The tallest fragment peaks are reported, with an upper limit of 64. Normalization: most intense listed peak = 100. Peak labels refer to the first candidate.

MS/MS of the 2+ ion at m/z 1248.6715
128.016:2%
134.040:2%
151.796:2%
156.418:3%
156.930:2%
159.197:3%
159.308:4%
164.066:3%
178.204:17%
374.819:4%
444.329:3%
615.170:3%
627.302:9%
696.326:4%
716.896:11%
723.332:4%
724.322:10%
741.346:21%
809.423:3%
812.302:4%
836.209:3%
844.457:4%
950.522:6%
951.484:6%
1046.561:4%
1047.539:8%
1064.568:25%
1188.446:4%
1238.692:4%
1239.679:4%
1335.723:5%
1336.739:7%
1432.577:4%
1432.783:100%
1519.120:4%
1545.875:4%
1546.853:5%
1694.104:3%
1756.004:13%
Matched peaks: 844.457 = y8+; 1238.692 = y12+; 1335.723 = y13+; 1432.783 = y14+; 716.896 = y14++; 1545.875 = y15+; 1756.004 = y17+; 741.346 = b7+; 951.484 = b9+; 1064.568 = b10+; 723.332 = b7-H2O+; 724.322 = b7-NH3+; 1046.561 = b10-H2O+; 1047.539 = b10-NH3+; 1239.679 = prec-H2O++; 627.302 = internal PN[+0.9840]ATEL
Rank 1: NPN[+0.9840]ATELPLLPPPPSLPTIGAETR, likely; alternatively N[+0.9840]PNATELPLLPPPPSLPTIGAETR, long shot
Neutral mass: 2495.328 Da

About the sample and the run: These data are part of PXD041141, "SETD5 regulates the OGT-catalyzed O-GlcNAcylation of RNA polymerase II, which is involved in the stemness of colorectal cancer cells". The specimen is from Homo sapiens. Experimental condition: material: cells; genotype: overexpression of Flag-tagged SETD5 and OGT; treatment: Thiamet-G (OGA inhibitor); extract: anti-FLAG immunoprecipitation, SETD5 gel band in-gel tryptic digest. The peptides result from digestion with trypsin. The instrument in this experiment was Orbitrap Fusion Lumos; ions were fragmented by HCD.